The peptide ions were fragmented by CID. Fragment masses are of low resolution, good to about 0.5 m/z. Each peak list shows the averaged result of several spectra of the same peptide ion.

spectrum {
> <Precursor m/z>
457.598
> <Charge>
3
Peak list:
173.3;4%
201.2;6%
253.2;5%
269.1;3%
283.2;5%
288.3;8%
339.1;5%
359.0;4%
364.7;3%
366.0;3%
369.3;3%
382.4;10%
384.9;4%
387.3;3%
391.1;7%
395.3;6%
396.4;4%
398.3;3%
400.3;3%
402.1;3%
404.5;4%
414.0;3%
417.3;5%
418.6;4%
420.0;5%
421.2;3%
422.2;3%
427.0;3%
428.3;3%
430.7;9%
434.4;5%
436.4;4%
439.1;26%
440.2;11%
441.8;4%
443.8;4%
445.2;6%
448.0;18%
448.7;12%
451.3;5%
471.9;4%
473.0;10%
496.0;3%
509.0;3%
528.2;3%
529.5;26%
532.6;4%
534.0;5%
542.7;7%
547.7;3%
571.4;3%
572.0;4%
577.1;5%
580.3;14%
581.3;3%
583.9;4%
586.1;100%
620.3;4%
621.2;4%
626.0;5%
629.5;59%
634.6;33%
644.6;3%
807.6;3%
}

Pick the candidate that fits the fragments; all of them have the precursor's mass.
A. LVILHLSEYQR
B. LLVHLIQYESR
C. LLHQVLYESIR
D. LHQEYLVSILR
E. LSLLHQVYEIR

LSLLHQVYEIR, option E. Matching the b and y ions to the spectrum gives 5 for A, 4 for B, 7 for C, 5 for D and 13 for E.

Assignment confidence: 0.99
Ions assigned:
  201.2 b2
  288.3 y2
  417.3 y3
  473.0 y7 2+
  529.5 y8 2+
  580.3 y4
  581.3 y4 isotope
  586.1 y9 2+
  629.5 y10 2+
  807.6 y6